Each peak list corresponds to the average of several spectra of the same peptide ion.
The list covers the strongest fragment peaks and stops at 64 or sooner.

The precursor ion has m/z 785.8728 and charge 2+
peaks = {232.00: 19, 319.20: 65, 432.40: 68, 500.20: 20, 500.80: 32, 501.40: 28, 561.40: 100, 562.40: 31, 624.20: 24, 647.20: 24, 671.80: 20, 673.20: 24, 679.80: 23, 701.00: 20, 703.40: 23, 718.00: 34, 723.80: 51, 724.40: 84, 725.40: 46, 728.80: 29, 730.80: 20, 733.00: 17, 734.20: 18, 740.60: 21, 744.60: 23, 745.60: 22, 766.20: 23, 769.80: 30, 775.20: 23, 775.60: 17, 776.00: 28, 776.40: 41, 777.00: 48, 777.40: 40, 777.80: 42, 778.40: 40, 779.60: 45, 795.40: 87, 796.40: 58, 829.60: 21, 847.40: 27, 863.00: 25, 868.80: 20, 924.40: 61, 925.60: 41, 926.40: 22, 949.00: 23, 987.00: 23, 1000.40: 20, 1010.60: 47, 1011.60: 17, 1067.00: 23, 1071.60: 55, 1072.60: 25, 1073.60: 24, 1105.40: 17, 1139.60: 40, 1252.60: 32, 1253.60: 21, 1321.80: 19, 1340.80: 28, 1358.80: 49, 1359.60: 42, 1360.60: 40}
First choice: IVDGDFEAYEISGR - 0.99
Mods: none; Intensity explained: 50%; Bond coverage: 8 of 13; Residues whose order the peaks leave open: I1-V2, D3-D5, S12-R14
Explained peaks:
  319.20 y(3)
  432.40 y(4)
  500.20 b(5)
  561.40 y(5)
  562.40 y(5) M+1
  679.80 y(12)(2+)
  724.40 y(6)
  725.40 y(6) M+1
  776.40 b(7)
  777.00 parent-H2O(2+)
  795.40 y(7)
  796.40 y(7) M+1
  847.40 b(8)
  924.40 y(8)
  925.60 y(8) M+1
  1010.60 b(9)
  1011.60 b(9) M+1
  1071.60 y(9)
  1072.60 y(9) M+1
  1139.60 b(10)
  1252.60 b(11)
  1253.60 b(11) M+1
  1358.80 y(12)

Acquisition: Species sampled: Danio rerio. Fragmentation technique: CID. Fragments were measured at unit resolution, so match them within 0.5 m/z.